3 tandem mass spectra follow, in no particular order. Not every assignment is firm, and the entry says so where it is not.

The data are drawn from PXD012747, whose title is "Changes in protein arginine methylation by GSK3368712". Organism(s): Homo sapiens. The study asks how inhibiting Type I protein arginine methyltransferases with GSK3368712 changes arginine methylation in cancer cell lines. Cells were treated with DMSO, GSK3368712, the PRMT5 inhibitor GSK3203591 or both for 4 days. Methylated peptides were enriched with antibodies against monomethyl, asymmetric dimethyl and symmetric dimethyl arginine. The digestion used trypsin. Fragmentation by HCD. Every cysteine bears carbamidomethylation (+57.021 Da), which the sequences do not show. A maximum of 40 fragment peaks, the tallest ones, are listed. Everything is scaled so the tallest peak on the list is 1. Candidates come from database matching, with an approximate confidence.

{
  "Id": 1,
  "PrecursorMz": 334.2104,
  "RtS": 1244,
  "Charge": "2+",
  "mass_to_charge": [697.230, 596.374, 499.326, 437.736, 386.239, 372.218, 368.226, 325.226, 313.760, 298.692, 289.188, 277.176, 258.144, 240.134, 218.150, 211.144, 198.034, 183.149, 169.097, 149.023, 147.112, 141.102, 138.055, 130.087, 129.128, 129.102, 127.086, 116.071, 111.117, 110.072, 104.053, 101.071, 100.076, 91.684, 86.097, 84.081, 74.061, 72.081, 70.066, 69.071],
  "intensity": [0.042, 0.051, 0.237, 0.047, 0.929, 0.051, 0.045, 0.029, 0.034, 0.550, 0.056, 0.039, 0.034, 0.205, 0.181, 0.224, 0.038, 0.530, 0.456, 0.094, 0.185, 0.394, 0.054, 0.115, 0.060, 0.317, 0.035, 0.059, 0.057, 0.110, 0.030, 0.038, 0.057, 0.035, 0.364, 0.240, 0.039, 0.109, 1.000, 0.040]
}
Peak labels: 147.112 (y1 +K), 218.150 (y2 +A), 289.188 (y3 +A), 386.239 (y4 +P), 499.326 (y5 +L), 596.374 (y6 +P), 298.692 (y6++), 169.097 (b2 +AP), 129.102 (y1-H2O), 130.087 (y1-NH3), 368.226 (y4-H2O), 141.102 (a2), 183.149 (PL-CO internal), 211.144 (PL internal), 240.134 (PAA internal), 70.066 (P immonium), 84.081 (K-NH3 immonium), 86.097 (L/I immonium)
Peptide call: APLPAAK, probability 99%
Monoisotopic mass: 666.4065 Da; Bonds covered: 6 of 6; Species: Homo sapiens; Precursor neutral mass: 666.406 Da

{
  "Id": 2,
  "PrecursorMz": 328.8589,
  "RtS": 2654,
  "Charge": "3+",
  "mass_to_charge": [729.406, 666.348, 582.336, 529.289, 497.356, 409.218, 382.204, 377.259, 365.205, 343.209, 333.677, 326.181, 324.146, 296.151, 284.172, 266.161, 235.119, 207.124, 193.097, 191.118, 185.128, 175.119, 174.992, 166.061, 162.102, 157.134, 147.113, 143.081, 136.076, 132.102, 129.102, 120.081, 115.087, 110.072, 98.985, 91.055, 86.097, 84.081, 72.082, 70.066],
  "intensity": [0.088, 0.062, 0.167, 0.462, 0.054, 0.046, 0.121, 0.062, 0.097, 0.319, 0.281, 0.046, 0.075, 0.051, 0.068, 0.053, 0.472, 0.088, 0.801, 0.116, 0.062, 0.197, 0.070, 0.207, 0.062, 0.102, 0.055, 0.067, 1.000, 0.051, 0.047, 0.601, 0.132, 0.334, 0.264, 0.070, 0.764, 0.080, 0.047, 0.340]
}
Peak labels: 147.113 (y1 +K), 284.172 (y2 +H), 582.336 (y5 +GQL), 729.406 (y6 +F), 365.205 (y6++), 185.128 (b2 +LA), 129.102 (y1-H2O), 266.161 (y2-H2O), 157.134 (a2), 84.081 (K-NH3 immonium), 86.097 (L/I immonium), 110.072 (H immonium), 120.081 (F immonium)
Peptide call: LAAFGQLHK, probability 99%
Monoisotopic mass: 983.5553 Da; Bonds covered: 5 of 8; Species: Homo sapiens; Precursor neutral mass: 983.555 Da

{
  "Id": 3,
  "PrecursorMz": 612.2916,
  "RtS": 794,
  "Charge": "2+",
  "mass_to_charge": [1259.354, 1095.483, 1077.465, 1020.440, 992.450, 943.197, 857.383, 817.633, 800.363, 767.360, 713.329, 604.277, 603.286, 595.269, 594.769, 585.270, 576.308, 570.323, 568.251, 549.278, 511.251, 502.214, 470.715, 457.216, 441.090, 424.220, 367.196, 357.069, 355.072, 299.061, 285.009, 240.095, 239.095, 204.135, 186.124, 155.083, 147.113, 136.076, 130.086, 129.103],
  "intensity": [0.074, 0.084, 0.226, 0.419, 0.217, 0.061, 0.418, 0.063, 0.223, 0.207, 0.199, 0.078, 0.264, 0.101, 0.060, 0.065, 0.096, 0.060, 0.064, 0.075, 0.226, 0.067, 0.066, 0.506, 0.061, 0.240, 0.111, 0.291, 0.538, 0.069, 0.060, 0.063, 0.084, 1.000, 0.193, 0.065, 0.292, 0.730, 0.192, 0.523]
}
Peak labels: 147.113 (y1 +K), 204.135 (y2 +G), 585.270 (y5 +SYM), 1095.483 (y9), 1077.465 (b9), 129.103 (y1-H2O), 130.086 (y1-NH3), 186.124 (y2-H2O), 502.214 (b8-NH3++), 603.286 (parent-H2O++), 136.076 (Y immonium)
Peptide call: KEAYFSYMGK, probability 75%
Precursor neutral mass: 1222.569 Da